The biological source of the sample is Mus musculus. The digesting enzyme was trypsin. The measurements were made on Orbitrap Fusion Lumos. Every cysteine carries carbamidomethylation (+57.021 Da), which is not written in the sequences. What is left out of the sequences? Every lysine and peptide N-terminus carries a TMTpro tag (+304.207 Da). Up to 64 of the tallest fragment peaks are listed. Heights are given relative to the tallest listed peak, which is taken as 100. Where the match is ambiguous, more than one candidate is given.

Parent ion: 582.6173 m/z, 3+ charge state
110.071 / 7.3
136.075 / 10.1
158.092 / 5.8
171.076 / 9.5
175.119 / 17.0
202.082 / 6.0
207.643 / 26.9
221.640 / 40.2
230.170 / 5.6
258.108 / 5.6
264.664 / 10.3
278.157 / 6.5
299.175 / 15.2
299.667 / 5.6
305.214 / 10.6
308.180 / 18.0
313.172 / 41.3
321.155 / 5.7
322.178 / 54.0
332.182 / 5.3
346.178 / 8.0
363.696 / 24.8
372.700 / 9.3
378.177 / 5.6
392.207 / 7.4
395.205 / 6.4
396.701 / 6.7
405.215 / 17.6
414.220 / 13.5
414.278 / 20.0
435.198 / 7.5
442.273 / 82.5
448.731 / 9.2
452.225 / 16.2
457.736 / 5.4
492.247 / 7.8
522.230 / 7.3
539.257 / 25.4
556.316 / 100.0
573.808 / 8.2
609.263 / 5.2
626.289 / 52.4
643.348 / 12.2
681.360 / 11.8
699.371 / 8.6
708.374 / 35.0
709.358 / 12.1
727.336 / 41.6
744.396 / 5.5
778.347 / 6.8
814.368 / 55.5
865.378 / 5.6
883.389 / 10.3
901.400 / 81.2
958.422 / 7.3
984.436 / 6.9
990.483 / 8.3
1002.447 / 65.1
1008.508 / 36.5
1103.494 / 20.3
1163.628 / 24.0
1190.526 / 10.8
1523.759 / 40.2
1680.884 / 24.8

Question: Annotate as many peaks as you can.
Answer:
  175.119 y1
  395.205 y3
  452.225 y4
  539.257 y5
  626.289 y6
  727.336 y7
  814.368 y8
  901.400 y9
  1002.447 y10
  1103.494 y11
  1190.526 y12
  442.273 b1
  221.640 b1^2+
  556.316 b2
  643.348 b3
  322.178 b3^2+
  744.396 b4
  372.700 b4^2+
  158.092 y1-17
  321.155 y2-17
  378.177 y3-17
  435.198 y4-17
  522.230 y5-17
  609.263 y6-17
  883.389 y9-18
  984.436 y10-18
  313.172 b3-18^2+
  363.696 b4-18^2+
  414.220 b5-18^2+
  457.736 b6-18^2+
  414.278 a1
  202.082 int(NS)
  110.071 H immonium
  136.075 Y immonium
  305.214 intact tag

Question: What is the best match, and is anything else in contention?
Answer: HNSTTSSTSSGGYR
Estimated confidence: 99%